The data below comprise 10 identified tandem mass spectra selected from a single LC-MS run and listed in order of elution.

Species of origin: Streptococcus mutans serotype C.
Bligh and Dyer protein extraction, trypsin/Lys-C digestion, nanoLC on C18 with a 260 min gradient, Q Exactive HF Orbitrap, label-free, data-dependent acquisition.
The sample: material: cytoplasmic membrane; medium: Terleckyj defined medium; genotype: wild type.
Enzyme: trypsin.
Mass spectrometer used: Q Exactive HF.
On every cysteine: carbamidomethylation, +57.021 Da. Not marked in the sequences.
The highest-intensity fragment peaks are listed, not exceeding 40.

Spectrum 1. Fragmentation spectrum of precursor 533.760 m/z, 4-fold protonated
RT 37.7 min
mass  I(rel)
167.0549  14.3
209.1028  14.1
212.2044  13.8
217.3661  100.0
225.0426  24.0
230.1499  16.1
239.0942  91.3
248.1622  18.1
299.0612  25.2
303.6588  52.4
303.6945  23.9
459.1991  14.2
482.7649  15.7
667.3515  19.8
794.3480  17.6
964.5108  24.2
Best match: HAYSYTAIM[Oxidation]NPTVNSYKR
Probability: 0.90
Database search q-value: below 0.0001; Organism: Streptococcus mutans; Precursor neutral mass: 2131.011 Da
Identified fragments: y(5) = 667.3515, y(8) +PTV = 964.5108, y(8)^2 = 482.7649, b(2) +HA = 209.1028, b(4) +YS = 459.1991, b(7) +YTA = 794.3480

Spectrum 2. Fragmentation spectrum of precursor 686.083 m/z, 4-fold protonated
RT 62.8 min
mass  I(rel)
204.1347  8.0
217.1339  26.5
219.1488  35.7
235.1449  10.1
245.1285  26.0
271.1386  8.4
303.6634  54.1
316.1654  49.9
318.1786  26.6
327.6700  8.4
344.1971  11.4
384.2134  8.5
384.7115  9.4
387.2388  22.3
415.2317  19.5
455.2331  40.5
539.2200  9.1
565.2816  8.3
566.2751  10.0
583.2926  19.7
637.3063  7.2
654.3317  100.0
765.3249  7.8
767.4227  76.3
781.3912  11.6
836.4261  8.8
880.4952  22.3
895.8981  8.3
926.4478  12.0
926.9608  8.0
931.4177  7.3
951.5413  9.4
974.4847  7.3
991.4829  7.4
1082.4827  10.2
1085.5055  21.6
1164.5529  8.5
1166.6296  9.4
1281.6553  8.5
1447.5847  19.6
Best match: APFVGTGMEYQAAHDSGAAIIAQHNGK
Probability: 0.99
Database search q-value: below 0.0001; Organism: Streptococcus mutans; Precursor neutral mass: 2740.303 Da
Identified fragments: y(2) +GK = 204.1347, y(3) +N = 318.1786, y(4) +H = 455.2331, y(5) +Q = 583.2926, y(6) +A = 654.3317, y(6)^2 = 327.6700, y(7) +I = 767.4227, y(7)^2 = 384.2134, y(8) +I = 880.4952, y(9) +A = 951.5413, y(12) +SGA = 1166.6296, y(13) +D = 1281.6553, y(18)^2 = 926.4478, b(3) +APF = 316.1654, b(4) +V = 415.2317, b(18)^2 = 895.8981, b(19)^2 +A = 931.4177, y(5)-NH3 = 566.2751, y(6)-NH3 = 637.3063, y(17)-NH3^2 = 836.4261, a(4) = 387.2388, int(PF-CO) = 217.1339, int(PF) = 245.1285, int(QAA) = 271.1386, int(PFV) = 344.1971

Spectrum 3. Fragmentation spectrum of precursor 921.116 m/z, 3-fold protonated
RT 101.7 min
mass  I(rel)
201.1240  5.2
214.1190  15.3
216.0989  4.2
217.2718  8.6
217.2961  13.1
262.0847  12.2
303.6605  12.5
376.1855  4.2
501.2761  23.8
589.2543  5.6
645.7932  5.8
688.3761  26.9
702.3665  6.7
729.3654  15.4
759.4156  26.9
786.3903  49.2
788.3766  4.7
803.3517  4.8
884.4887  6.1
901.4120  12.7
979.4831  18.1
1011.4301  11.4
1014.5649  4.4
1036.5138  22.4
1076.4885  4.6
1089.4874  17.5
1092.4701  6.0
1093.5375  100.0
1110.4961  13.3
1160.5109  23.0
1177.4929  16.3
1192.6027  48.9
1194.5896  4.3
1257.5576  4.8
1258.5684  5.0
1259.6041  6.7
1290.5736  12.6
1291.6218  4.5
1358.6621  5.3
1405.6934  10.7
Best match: NM[Oxidation]ITGAAQMDGAILVVASTDGPMPQTR
Probability: 0.85
Not ruled out: NMITGAAQM[Oxidation]DGAILVVASTDGPMPQTR [0.05]
The peaks do not settle the modification site.
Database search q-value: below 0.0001; Organism: Streptococcus mutans; Precursor neutral mass: 2760.326 Da
Identified fragments (first sequence): y(4) = 501.2761, y(6) +PM = 729.3654, y(7) +G = 786.3903, y(8) +D = 901.4120, y(10) +ST = 1089.4874, y(12) +VA = 1259.6041, y(13) +V = 1358.6621, b(2) +NM[Oxidation] = 262.0847, b(12) = 1177.4929, b(13) +I = 1290.5736

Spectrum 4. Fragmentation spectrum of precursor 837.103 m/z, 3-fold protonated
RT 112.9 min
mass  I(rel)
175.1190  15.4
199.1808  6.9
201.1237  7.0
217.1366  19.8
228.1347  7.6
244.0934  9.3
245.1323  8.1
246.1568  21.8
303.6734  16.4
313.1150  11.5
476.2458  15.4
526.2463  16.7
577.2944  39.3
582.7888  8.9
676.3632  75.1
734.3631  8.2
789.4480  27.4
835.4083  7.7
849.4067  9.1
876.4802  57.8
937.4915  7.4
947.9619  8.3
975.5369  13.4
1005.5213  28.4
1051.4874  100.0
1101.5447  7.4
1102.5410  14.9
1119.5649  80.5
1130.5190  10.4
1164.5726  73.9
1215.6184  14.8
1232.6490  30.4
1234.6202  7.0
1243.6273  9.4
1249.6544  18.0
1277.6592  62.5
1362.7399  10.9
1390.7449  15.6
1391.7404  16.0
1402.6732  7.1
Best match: AMFRDLTTDLLINESIVTTEAR
Probability: 0.99
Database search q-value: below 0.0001; Organism: Streptococcus mutans; Precursor neutral mass: 2508.287 Da
Identified fragments: y(1) +R = 175.1190, y(2) +A = 246.1568, y(4) +TE = 476.2458, y(5) +T = 577.2944, y(6) +V = 676.3632, y(7) +I = 789.4480, y(8) +S = 876.4802, y(9) +E = 1005.5213, y(10) +N = 1119.5649, y(11) +I = 1232.6490, b(6) = 734.3631, b(7) +T = 835.4083, b(9) +TD = 1051.4874, b(9)^2 = 526.2463, b(10) +L = 1164.5726, b(10)^2 = 582.7888, b(11) +L = 1277.6592, b(12) +I = 1390.7449, y(10)-H2O = 1101.5447, y(10)-NH3 = 1102.5410, y(11)-NH3 = 1215.6184, a(11) = 1249.6544, a(12) = 1362.7399, int(SI) = 201.1237, int(IN) = 228.1347, int(NE) = 244.0934, b(12)+i = 1391.7404

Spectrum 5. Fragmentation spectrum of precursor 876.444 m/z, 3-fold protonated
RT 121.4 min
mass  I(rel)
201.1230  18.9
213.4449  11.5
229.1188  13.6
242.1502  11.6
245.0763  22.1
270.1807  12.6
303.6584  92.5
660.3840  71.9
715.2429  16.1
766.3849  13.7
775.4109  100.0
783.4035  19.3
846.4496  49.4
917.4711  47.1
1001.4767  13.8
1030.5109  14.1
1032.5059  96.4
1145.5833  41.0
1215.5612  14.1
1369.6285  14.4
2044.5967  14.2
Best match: IENQQGIDNIDEIIDAADGIMIAR
Probability: 0.90
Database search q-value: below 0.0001; Organism: Streptococcus mutans; Precursor neutral mass: 2626.310 Da
Identified fragments: y(6) = 660.3840, y(7) +D = 775.4109, y(8) +A = 846.4496, y(9) +A = 917.4711, y(10) +D = 1032.5059, y(11) +I = 1145.5833, b(7) = 783.4035, b(12) = 1369.6285, b(7)-NH3 = 766.3849, int(ID-CO) = 201.1230, int(ID) = 229.1188, int(DE) = 245.0763

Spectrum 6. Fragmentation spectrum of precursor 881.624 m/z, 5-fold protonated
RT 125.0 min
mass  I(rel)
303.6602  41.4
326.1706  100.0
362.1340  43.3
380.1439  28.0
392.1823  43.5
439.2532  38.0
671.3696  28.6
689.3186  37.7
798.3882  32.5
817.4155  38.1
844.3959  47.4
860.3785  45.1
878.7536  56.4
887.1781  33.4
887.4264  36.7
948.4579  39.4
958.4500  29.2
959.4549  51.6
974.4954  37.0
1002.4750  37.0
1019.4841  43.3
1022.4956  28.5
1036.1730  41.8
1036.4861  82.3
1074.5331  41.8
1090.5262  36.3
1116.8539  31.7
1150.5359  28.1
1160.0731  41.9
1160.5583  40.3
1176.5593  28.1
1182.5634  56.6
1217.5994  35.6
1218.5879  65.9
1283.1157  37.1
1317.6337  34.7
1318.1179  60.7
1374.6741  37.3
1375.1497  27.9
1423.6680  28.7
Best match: LYDTYGFPVELTEELAEDAGFKIDHQGFQAAMKEQQER
Probability: 0.90
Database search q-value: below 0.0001; Organism: Streptococcus mutans; Precursor neutral mass: 4403.084 Da
Identified fragments: y(5) = 689.3186, y(6) +K = 817.4155, y(7) +M = 948.4579, y(8) +A = 1019.4841, y(9) +A = 1090.5262, y(10) +Q = 1218.5879, y(14)^2 = 844.3959, y(16)^2 +ID = 958.4500, y(17)^2 +K = 1022.4956, y(20)^2 +AGF = 1160.0731, y(21)^2 +D = 1217.5994, y(23)^2 +AE = 1317.6337, y(23)^3 = 878.7536, y(25)^3 +EL = 959.4549, y(26)^3 +E = 1002.4750, y(27)^3 +T = 1036.1730, y(29)^3 +EL = 1116.8539, b(3) +LYD = 392.1823, b(7) = 860.3785, int(PVE) = 326.1706, int(YDT-H2O) = 362.1340, int(YDT) = 380.1439, int(PVEL) = 439.2532

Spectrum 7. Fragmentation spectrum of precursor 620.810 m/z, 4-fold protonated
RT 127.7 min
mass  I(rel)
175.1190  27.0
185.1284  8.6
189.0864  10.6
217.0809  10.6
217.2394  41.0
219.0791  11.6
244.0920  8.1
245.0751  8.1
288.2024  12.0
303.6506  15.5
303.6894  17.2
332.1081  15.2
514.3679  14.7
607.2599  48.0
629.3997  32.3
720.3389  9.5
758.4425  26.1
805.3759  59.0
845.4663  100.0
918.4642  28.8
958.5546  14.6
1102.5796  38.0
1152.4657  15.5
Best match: YRELQDIIAILGMDELSDEEK
Probability: 0.90
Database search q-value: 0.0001; Organism: Streptococcus mutans; Precursor neutral mass: 2479.211 Da
Identified fragments: y(5) = 607.2599, y(6) +L = 720.3389, y(10) = 1152.4657, b(6) = 805.3759, b(7) +I = 918.4642, b(9) +IA = 1102.5796, int(SDE) = 332.1081
Probably mixed in: DMQDTFYISEDILLR/3 at m/z 620.30, with y(1) = 175.1190, y(2) = 288.2024, y(4) = 514.3679, y(5) = 629.3997, y(7) = 845.4663, y(8) = 958.5546

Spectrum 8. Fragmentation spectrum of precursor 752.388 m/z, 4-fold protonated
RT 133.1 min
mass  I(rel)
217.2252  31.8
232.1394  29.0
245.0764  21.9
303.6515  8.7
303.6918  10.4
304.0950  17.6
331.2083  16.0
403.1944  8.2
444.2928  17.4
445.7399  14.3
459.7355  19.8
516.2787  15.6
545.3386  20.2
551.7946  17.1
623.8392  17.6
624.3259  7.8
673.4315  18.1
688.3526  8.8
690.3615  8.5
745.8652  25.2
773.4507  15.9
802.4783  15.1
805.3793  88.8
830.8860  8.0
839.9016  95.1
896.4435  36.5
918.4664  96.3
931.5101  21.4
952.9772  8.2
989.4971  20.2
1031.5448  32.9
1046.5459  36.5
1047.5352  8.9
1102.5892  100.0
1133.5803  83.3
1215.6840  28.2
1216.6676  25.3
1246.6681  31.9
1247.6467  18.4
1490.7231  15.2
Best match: YRELQDIIAILGMDELSDEEKTLVGR
Probability: 0.99
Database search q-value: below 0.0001; Organism: Streptococcus mutans; Precursor neutral mass: 3005.523 Da
Identified fragments: y(2) +GR = 232.1394, y(3) +V = 331.2083, y(4) +L = 444.2928, y(5) +T = 545.3386, y(6) +K = 673.4315, y(7) +E = 802.4783, y(8) +E = 931.5101, y(9) +D = 1046.5459, y(10) +S = 1133.5803, y(11) +L = 1246.6681, y(11)^2 = 623.8392, y(12)^2 +E = 688.3526, y(13) +D = 1490.7231, y(13)^2 = 745.8652, y(15)^2 +GM = 839.9016, y(16)^2 +L = 896.4435, y(17)^2 +I = 952.9772, b(5) = 690.3615, b(6) +D = 805.3793, b(6)^2 = 403.1944, b(7) +I = 918.4664, b(7)^2 = 459.7355, b(8) +I = 1031.5448, b(8)^2 = 516.2787, b(9) +A = 1102.5892, b(9)^2 = 551.7946, b(10) +I = 1215.6840, y(15)-H2O^2 = 830.8860, int(DE) = 245.0764, int(GMD) = 304.0950

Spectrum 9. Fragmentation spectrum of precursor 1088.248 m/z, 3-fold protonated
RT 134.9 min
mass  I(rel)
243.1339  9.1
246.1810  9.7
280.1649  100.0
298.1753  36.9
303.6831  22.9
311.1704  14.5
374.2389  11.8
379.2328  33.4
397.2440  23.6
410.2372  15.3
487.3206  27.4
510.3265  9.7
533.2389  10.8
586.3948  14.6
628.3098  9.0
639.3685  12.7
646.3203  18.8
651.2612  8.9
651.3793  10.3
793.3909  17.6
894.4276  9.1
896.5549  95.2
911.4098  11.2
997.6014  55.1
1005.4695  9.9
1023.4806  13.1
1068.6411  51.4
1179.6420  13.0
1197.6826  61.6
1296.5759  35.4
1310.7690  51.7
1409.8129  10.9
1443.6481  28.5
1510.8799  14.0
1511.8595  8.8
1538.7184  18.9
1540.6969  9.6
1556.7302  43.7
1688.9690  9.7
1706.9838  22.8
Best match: VGM[Oxidation]TQIFTESGEFIPVTVIEATPNVVLQVK
Probability: 0.99
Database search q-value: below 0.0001; Organism: Streptococcus mutans; Precursor neutral mass: 3261.722 Da
Identified fragments: y(2) +VK = 246.1810, y(3) +Q = 374.2389, y(4) +L = 487.3206, y(5) +V = 586.3948, y(8) +PNV = 896.5549, y(9) +T = 997.6014, y(10) +A = 1068.6411, y(11) +E = 1197.6826, y(12) +I = 1310.7690, y(14) +TV = 1510.8799, b(5) = 533.2389, b(6) +I = 646.3203, b(7) +F = 793.3909, b(9) +TE = 1023.4806, b(12) +SGE = 1296.5759, b(13) +F = 1443.6481, b(14) +I = 1556.7302, b(6)-H2O = 628.3098, b(9)-H2O = 1005.4695, b(14)-H2O = 1538.7184, int(IE) = 243.1339, int(PVT-H2O) = 280.1649, int(PVT) = 298.1753, int(PNV) = 311.1704, int(PVTV) = 397.2440, int(PNVV) = 410.2372, int(PVTVI) = 510.3265, int(PVTVIE) = 639.3685, int(PNVVLQ) = 651.3793

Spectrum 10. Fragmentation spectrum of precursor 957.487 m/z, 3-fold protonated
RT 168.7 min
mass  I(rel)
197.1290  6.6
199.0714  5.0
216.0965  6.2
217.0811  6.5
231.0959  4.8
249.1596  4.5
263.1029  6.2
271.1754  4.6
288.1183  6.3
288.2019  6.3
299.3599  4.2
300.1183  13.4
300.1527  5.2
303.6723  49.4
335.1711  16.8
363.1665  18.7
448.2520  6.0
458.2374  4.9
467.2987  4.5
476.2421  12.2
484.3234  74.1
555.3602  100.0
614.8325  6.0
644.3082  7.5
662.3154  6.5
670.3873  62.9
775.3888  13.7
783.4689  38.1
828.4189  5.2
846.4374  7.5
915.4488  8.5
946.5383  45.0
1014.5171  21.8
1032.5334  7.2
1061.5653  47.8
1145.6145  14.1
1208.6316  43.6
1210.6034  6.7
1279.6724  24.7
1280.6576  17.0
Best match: TGGFIGEIASVITESEAFDYLDAPVLR
Probability: 0.99
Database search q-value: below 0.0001; Organism: Streptococcus mutans; Precursor neutral mass: 2869.439 Da
Identified fragments: y(2) +LR = 288.2019, y(4) +PV = 484.3234, y(5) +A = 555.3602, y(6) +D = 670.3873, y(7) +L = 783.4689, y(8) +Y = 946.5383, y(9) +D = 1061.5653, y(10) +F = 1208.6316, y(11) +A = 1279.6724, b(3) +TGG = 216.0965, b(4) +F = 363.1665, b(5) +I = 476.2421, b(7) +GE = 662.3154, b(8) +I = 775.3888, b(9) +A = 846.4374, b(11) +SV = 1032.5334, b(12) +I = 1145.6145, y(2)-NH3 = 271.1754, y(4)-NH3 = 467.2987, b(5)-H2O = 458.2374, b(7)-H2O = 644.3082, b(9)-H2O = 828.4189, b(10)-H2O = 915.4488, b(11)-H2O = 1014.5171, a(4) = 335.1711, a(5) = 448.2520, int(PV) = 197.1290, int(ES-H2O) = 199.0714, int(ES) = 217.0811, int(TE) = 231.0959, int(FD) = 263.1029, int(SEA) = 288.1183, int(IGE) = 300.1527